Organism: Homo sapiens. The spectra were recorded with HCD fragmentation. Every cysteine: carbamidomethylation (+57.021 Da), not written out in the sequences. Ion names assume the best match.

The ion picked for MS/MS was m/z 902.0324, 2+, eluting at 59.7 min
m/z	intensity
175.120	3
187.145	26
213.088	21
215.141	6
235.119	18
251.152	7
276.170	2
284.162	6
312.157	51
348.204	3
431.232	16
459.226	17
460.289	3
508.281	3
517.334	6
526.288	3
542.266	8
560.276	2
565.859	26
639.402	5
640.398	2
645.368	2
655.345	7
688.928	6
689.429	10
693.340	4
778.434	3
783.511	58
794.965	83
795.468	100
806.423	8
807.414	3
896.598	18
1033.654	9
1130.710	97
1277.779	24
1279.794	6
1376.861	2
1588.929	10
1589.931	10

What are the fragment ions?
175.120 (y1) | 276.170 (y2) | 460.289 (y4) | 783.511 (y7) | 896.598 (y8) | 1033.654 (y9) | 517.334 (y9++) | 1130.710 (y10) | 565.859 (y10++) | 1277.779 (y11) | 639.402 (y11++) | 1376.861 (y12) | 688.928 (y12++) | 1588.929 (y14) | 794.965 (y14++) | 215.141 (b2) | 526.288 (b5) | 508.281 (b5-H2O) | 655.345 (b6-H2O) | 187.145 (a2) | 213.088 (internal PD) | 235.119 (internal PH) | 251.152 (internal HL) | 312.157 (internal PDV) | 348.204 (internal PHL) | 459.226 (internal PDVF) | 693.340 (internal PDVFPH) | 689.429 (y12++ isotope) | 795.468 (y14++ isotope) | 1589.931 (y14 isotope)

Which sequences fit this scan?
TIPDVFPHLPLIAITR
Probability: 0.99
Alternative assignments: none

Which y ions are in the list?
y1, y2, y4, y7, y8, y9, y10, y11, y12 and y14.

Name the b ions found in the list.
b2 and b5.

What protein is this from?
Lon protease homolog, mitochondrial (LONP1, P36776), residues 116 to 131.